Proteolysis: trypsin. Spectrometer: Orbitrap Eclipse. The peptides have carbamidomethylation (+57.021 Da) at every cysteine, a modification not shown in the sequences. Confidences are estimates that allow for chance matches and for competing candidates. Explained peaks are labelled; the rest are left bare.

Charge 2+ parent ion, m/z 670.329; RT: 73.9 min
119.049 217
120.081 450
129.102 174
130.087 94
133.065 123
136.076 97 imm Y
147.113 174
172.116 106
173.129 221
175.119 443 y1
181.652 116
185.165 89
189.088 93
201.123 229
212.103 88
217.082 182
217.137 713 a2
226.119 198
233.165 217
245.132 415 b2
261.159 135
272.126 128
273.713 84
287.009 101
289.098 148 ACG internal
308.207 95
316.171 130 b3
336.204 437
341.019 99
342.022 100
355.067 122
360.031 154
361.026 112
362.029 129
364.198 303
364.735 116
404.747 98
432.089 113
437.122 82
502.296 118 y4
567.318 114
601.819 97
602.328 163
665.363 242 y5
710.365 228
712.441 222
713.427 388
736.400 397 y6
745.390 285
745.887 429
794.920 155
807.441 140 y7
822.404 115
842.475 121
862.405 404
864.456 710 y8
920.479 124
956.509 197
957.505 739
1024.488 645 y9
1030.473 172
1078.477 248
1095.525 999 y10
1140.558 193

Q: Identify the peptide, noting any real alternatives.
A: MLACGAAYVIDR (prob. 99%)

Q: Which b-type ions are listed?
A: b2 and b3.

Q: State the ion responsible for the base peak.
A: The ion at m/z 1095.525 is y10, corresponding to the last 10 residues (ACGAAYVIDR), charge 1+.

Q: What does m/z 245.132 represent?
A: The signal at m/z 245.132 corresponds to b2, namely the first 2 residues (ML), charge 1+.